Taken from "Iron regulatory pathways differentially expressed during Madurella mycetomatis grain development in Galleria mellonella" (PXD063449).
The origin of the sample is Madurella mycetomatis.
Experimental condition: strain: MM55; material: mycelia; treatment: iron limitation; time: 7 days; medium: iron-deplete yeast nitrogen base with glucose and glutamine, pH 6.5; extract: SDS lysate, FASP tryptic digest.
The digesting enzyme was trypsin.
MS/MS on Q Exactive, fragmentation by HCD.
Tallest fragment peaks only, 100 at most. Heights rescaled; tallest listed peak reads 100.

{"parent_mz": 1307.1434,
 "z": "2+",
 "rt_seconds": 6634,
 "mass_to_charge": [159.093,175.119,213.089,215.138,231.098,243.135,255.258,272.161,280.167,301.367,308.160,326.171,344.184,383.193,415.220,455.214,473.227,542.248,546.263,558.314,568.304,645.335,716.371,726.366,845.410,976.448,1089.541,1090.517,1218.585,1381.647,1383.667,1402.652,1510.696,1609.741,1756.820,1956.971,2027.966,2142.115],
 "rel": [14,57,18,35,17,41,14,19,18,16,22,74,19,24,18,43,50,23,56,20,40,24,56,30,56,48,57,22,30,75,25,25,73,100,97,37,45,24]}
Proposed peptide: ETIEIASLFVEYELMEAVQQDR, probability 0.99
PTMs: none
Chemical formula: C115H181N27O40S
Monoisotopic mass: 2612.2680 Da
Precursor mass error: +1.6 ppm
Matched intensity: 82%
Bond coverage: 17 of 21
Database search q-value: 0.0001
Source protein: Developmental regulator flbA (MMYC01_208962, A0A175VRL4)
Position in protein: 431-452
Protein's organism: Madurella mycetomatis
Stretches of unproven order: E1-T2, S7-L8, Q19-D21
Fragment annotation:
1609.74  y13+
1756.82  y14+
1381.65  y11+
326.17  b3-H2O+
1510.70  y12+
175.12  y1+
1089.54  y9+
845.41  y7+
546.26  y4+
716.37  y6+
473.23  b4+
976.45  y8+
2027.97  y17+
455.21  b4-H2O+
243.14  internal IE
568.30  b5-H2O+
1956.97  y16+
215.14  internal TI
1218.59  y10+
726.37  b7-H2O+
645.34  y5+
344.18  b3+
272.16  internal IAS
213.09  b2-H2O+
231.10  b2+